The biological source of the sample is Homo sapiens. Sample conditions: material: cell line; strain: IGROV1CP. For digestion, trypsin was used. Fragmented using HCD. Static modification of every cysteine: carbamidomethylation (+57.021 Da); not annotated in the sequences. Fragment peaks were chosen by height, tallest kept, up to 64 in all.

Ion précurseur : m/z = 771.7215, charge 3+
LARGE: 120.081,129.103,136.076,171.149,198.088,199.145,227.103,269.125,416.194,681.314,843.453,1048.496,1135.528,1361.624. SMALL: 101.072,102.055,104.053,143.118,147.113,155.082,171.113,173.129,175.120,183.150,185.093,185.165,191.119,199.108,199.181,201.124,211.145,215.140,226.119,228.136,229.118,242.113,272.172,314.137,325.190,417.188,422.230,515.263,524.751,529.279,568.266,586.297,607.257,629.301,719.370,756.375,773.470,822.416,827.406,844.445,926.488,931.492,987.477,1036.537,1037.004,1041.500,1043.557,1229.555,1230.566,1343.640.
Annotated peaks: 175.12 (y1 +R), 1048.50 (y8), 524.75 (y8++), 1135.53 (y9 +S), 568.27 (y9++), 1361.62 (y11 +PE), 681.31 (y11++), 198.09 (b2 +[Carbamyl]-GP), 269.13 (b3 +A), 416.19 (b4 +F), 515.26 (b5 +V), 629.30 (b6 +N), 822.42 (b8-NH3), 183.15 (PL-CO internal), 185.09 (SP internal), 199.11 (PE-CO internal), 211.15 (PL internal), 227.10 (PE internal), 314.14 (PES internal), 325.19 (NPL internal), 529.28 (PAFVN internal), 102.06 (immonium E), 120.08 (immonium F)
Candidates:
1) [Carbamyl]-GPAFVNPLIPESPEEEELFR - fairly confident
Modified residues: carbamylation on the N-terminus
Calculated monoisotopic mass: 2312.1325 Da
Error: +4.4 ppm
Source protein: Acyl-coenzyme A thioesterase 9, mitochondrial (ACOT9, Q9Y305)
Location: 212-231
Taxon: Homo sapiens
Neutral mass: 2312.143 Da
Order not fixed by the main ion series: G1-P2, P7-I9, P10-E11, P13-F19